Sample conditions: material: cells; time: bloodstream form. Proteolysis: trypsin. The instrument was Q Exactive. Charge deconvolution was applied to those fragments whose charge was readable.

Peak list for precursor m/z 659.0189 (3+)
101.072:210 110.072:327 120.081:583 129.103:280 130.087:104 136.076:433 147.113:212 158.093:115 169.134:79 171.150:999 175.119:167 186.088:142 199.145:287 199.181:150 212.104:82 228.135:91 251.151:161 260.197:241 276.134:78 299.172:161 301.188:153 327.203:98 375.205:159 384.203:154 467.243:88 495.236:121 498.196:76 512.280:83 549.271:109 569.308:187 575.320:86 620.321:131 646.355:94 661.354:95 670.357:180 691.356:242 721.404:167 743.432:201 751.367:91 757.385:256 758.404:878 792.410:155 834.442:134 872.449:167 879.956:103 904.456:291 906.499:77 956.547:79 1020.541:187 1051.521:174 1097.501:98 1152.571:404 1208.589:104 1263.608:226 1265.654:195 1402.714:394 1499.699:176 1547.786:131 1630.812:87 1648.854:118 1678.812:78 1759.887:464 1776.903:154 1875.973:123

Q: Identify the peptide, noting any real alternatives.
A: VVQFVHLTFFSTGHDLK [0.99]

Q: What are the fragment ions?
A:
a2	171.150
Imm-F	120.081
y15-NH3	1759.887
y10	1152.571
y12	1402.714
Imm-H	110.072
y8	904.456
b2	199.145
y1-H2O	129.103
y7	757.385
y2	260.197
y1	147.113
Imm-Q	101.072
y11	1265.654
y5	569.308
y6	670.357
y9	1051.521
internal HL	251.151
internal VQF	375.205
b14-NH3(2+)	792.410
internal FVH	384.203
y15	1776.903
y16	1875.973
y14	1648.854
y1-NH3	130.087
y15-H2O(2+)	879.956
b3	327.203
internal VQ	228.135
y4	512.280
internal QF	276.134

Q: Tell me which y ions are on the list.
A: y1, y2, y4, y5, y6, y7, y8, y9, y10, y11, y12, y14, y15 and y16.

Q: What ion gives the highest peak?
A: The ion at m/z 171.150 is a2, corresponding to the first 2 residues (VV), charge 1+, minus CO.